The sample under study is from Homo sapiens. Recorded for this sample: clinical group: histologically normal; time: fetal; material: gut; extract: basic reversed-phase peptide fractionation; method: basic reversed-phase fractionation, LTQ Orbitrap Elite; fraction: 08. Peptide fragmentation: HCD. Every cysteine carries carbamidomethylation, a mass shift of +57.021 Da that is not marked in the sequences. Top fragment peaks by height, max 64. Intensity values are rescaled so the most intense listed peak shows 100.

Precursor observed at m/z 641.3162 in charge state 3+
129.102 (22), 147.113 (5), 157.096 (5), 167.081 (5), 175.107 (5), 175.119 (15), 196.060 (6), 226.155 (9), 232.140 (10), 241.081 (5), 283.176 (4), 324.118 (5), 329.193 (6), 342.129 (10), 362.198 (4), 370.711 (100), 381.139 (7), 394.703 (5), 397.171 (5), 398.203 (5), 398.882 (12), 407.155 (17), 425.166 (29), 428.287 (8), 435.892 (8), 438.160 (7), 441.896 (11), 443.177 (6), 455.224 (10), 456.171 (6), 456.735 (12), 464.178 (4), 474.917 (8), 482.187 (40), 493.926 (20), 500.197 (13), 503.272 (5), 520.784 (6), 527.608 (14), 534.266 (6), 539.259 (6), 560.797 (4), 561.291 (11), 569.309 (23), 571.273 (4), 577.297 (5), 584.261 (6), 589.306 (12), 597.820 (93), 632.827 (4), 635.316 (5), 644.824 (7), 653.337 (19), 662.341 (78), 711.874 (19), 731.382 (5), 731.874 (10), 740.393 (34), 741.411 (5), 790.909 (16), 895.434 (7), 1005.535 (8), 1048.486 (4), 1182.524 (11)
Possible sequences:
* [Gln->pyro-Glu]-QETTGVEGPKGDTGPRGPR	99%
Modified residues: cyclisation to pyroglutamate on the N-terminus
Molecular formula: C79H128N26O30
Explained intensity: 71%
Bond coverage: 12 of 18
Precursor neutral mass: 1920.927 Da
Fragment matches:
129.102	int. GV-CO
157.096	int. GV
175.119	y1+
226.155	int. PK
241.081	b2+
283.176	int. GPK
324.118	b3-H2O+
329.193	y3+
342.129	b3+
362.198	y7-NH3++
370.711	y7++
398.203	int. PKGD
425.166	b4-H2O+
443.177	b4+
456.735	y9++
482.187	b5-H2O+
500.197	b5+
520.784	y10++
527.608	y16+++
560.797	y11-NH3++
561.291	y17+++
569.309	y11++
589.306	y12-NH3++
597.820	y12++
635.316	p-H2O+++
653.337	y13-H2O++
662.341	y13++
711.874	y14++
731.382	y15-H2O++
731.874	y15-NH3++
790.909	y16++
895.434	y9-NH3+
1182.524	b12+